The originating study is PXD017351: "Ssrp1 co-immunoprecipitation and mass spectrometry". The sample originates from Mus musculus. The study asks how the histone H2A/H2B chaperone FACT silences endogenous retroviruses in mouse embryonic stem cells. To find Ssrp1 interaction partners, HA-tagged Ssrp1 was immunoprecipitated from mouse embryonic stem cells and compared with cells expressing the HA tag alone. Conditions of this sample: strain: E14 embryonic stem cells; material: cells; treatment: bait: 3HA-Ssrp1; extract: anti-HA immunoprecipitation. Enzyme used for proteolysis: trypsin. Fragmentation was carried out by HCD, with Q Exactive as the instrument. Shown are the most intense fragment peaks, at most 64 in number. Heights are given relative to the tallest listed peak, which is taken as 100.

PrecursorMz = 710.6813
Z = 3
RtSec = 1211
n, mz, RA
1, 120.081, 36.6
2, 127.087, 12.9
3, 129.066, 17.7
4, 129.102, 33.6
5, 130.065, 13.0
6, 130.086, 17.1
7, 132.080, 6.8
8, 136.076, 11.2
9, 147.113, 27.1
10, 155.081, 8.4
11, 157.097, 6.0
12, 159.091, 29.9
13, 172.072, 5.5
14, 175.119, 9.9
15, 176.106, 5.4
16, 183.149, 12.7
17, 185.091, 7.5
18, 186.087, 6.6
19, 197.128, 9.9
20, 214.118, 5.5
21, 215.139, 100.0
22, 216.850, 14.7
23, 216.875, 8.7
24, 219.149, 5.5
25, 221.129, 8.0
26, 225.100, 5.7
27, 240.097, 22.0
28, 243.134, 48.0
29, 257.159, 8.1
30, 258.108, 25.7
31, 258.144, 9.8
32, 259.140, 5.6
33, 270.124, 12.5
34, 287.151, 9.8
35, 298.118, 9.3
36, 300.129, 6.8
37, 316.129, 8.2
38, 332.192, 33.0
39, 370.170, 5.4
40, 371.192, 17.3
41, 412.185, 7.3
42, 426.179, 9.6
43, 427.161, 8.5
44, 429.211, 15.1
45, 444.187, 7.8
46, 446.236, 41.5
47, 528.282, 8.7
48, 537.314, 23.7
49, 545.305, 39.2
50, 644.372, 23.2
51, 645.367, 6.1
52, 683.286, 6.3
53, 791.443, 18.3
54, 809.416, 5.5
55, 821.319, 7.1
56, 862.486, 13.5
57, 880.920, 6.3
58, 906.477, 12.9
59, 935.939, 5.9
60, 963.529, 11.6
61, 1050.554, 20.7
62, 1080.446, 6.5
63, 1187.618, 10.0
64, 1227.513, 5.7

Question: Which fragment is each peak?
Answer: 147.11 y1 +K | 332.19 y3 +GQ | 446.24 y4 +N | 545.31 y5 +V | 644.37 y6 +V | 791.44 y7 +F | 862.49 y8 +A | 963.53 y9 +T | 1050.55 y10 +S | 1187.62 y11 +H | 243.13 b2 +IE | 371.19 b3 +Q | 129.10 y1-H2O | 130.09 y1-NH3 | 257.16 y2-H2O | 258.14 y2-NH3 | 429.21 y4-NH3 | 528.28 y5-NH3 | 935.94 y16-NH3 2+ | 215.14 a2 | 172.07 int(NG) | 186.09 int(GQ) | 214.12 int(VN) | 225.10 int(HS) | 240.10 int(EQ-H2O) | 258.11 int(EQ) | 298.12 int(WE-H2O) | 300.13 int(NGQ) | 316.13 int(WE) | 426.18 int(EQW-H2O) | 444.19 int(EQW) | 120.08 imm F | 159.09 imm W

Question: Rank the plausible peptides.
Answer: IEQWEQEHSTAFVVNGQK
Match confidence: very high, 99%

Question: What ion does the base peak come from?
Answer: The peak at m/z 215.139 comes from a2, that is, the first 2 residues (IE), charge 1+, minus CO.

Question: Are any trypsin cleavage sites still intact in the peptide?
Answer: Zero.